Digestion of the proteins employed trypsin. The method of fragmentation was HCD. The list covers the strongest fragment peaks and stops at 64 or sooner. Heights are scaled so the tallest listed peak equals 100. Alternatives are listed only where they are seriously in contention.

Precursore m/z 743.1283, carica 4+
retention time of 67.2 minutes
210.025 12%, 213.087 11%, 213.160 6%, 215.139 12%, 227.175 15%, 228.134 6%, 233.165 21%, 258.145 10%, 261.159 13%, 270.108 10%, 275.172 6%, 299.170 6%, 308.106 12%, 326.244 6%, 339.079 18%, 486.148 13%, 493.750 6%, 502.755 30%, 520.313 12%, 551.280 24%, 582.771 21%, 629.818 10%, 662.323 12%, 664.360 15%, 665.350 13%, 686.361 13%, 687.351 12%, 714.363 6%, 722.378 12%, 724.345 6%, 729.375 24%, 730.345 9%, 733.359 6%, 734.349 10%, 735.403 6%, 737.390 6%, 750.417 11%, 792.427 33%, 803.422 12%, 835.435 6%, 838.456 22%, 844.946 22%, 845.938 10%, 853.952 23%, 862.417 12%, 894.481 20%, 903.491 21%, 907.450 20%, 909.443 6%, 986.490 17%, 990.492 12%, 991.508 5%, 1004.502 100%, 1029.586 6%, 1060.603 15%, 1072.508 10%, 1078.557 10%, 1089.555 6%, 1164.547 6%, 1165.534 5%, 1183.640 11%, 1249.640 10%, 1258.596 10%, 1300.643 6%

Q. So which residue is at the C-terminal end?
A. K, lysine.

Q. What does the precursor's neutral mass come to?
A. 2968.484 Da, calculated as (m/z − 1.00728) × 4.

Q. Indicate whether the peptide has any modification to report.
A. Yes, this peptide has deamidation on N12 and carbamidomethylation on C16.

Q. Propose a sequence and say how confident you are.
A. FLKPYTLEEQKN(deam)LTVC(cam)PDGALFEQK (prob. 85%); FLKPYTLEEQ(deam)KNLTVC(cam)PDGALFEQK (prob. 15%)

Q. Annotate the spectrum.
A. {"int. PD": 213.087, "int. TL": 215.139, "a2": 233.165, "y2-NH3": 258.145, "b2": 261.159, "int. PDG": 270.108, "y2": 275.172, "y9-H2O^2": 493.750, "y9^2": 502.755, "y4": 551.280, "y10^2": 582.771, "y5": 664.360, "y6": 735.403, "b6": 750.417, "y7": 792.427, "b13^2": 803.422, "b14-H2O^2": 844.946, "b14^2": 853.952, "b15-H2O^2": 894.481, "b15^2": 903.491, "y8": 907.450, "y9-H2O": 986.490, "y9": 1004.502, "b18^2": 1089.555, "y10": 1164.547, "b10": 1249.640}

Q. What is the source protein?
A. Sodium/potassium-transporting ATPase subunit beta-3 (ATP1B3, P54709), residues 113 to 137.

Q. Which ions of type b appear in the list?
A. b2, b6, b10, b13, b14, b15 and b18.

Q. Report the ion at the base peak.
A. The identity of the m/z 1004.502 peak is y9: the last 9 residues (PDGALFEQK), charge 1+.

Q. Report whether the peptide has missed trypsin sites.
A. The peptide has 1, after K11.